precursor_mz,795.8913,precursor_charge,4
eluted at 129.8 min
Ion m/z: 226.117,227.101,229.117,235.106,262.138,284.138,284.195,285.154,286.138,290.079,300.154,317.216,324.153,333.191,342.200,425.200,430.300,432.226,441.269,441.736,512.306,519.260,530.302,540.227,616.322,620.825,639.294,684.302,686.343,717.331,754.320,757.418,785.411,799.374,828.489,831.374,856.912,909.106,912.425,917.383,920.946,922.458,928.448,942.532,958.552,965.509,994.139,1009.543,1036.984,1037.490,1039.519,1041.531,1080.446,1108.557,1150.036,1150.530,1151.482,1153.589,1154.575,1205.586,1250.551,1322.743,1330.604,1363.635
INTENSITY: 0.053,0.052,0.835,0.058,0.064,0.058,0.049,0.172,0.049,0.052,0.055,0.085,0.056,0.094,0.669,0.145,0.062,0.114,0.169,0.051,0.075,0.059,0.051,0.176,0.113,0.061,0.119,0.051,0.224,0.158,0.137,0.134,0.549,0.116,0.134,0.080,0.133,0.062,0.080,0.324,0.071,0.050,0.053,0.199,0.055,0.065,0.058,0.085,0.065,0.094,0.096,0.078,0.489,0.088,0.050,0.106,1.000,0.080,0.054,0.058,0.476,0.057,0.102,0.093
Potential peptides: {"TVVDRDVPPETMQIDEDERPELPWWK": "90%"}
PTMs: none
Molecular formula: C141H214N36O46S
Theoretical neutral mass: 3179.5234 Da
Cleavages seen: 10 of 25
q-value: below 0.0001
Taxon: Sparus aurata
Neutral mass: 3179.536 Da
Annotation: 333.191 is y2; 616.322 is y4; 620.825 is y9^2; 856.912 is y13^2; 920.946 is y14^2; 1036.984 is y16^2; 1150.036 is y18^2; 799.374 is y19^3; 994.139 is y24^3; 686.343 is b6; 785.411 is b7; 441.736 is b8^2; 1108.557 is b10; 300.154 is y4-NH3^2; 912.425 is y14-NH3^2; 757.418 is a7; 1037.490 is y16^2 M+1; 1150.530 is y18^2 M+1

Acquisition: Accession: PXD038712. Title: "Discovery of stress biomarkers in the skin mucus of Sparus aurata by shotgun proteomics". Sample species: Sparus aurata. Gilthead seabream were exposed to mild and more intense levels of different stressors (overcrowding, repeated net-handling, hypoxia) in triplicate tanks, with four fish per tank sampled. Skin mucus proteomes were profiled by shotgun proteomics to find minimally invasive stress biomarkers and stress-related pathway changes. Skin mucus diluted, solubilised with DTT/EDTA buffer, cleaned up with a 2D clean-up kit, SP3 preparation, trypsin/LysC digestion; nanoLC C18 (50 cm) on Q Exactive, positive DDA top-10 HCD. The sample: material: skin mucus; treatment: hypoxia. Enzyme used for proteolysis: trypsin. Run on Q Exactive.